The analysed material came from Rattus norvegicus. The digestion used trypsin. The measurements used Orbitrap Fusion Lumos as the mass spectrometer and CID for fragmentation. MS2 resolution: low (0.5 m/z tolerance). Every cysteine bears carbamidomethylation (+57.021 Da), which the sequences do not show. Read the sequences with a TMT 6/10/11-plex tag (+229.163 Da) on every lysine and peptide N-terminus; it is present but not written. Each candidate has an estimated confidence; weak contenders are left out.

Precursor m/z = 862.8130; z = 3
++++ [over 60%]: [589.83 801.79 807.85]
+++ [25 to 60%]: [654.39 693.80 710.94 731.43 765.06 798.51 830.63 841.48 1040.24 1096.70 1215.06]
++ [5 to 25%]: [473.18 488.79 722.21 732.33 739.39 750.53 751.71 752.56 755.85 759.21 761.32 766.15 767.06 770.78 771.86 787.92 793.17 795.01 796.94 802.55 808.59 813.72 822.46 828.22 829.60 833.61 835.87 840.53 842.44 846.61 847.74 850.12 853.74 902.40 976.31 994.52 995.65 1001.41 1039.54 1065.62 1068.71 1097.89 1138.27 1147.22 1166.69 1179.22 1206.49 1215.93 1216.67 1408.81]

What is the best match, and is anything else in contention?
YKPESDELTAEKITQF
Chance of being right: 0.99

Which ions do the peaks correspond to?
b4^2 = 488.79, b6^2 = 589.83, b7^2 = 654.39, b12^3 = 693.80, b8^2 = 710.94, b13^3 = 731.43, b2 = 750.53, b2 13C = 751.71, b9-H2O^2 = 752.56, b9^2 = 761.32, b14^3 = 765.06, b10-H2O^2 = 787.92, b10^2 or y12-H2O^2 = 796.94, b15^3 = 807.85, b3-H2O = 829.60, y6 = 994.52, y6 13C = 995.65, b12^2 = 1040.24, y7 = 1065.62, b13^2 = 1096.70, b14-H2O^2 = 1138.27, b14^2 = 1147.22, y8 = 1166.69, y10 = 1408.81

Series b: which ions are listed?
b2, b4, b6, b7, b8, b9, b12, b13, b14 and b15.

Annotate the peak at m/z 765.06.
The signal at m/z 765.06 is annotated b14^3: the first 14 residues (YKPESDELTAEKIT), charge 3+.

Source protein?
Protein disulfide-isomerase (P4hb, P04785), residues 329 to 344.

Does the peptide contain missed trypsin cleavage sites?
The chain stayed uncut after K12, which makes 1.